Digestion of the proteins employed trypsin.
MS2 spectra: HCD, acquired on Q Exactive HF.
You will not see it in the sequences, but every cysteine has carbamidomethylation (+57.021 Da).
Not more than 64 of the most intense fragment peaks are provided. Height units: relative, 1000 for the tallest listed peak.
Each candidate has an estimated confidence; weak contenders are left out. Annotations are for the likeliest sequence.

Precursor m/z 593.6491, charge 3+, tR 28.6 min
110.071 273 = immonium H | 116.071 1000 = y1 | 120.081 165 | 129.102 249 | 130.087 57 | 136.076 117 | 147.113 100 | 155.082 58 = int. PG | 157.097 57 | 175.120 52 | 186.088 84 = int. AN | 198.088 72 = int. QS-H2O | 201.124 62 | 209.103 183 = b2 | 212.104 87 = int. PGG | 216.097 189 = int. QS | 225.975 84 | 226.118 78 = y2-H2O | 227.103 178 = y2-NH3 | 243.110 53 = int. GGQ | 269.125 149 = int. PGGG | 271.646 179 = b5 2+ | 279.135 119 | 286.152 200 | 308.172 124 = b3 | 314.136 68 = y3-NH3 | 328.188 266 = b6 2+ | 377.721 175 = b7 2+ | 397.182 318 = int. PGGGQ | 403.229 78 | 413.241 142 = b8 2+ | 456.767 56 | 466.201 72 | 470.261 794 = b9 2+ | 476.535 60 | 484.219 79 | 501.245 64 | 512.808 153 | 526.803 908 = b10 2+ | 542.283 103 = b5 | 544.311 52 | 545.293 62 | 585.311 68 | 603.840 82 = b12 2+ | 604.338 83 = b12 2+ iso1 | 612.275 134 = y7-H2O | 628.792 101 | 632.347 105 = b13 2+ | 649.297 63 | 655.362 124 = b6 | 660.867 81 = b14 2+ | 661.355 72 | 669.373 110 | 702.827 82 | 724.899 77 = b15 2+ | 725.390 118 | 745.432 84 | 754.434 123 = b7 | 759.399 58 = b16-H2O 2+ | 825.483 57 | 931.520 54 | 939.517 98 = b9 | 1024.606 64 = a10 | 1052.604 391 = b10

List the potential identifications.
- HAVPHLVANLPGGGQSQP (confidence 0.99)

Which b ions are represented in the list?
b2, b3, b5, b6, b7, b8, b9, b10, b12, b13, b14 and b15.

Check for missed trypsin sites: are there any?
It has none.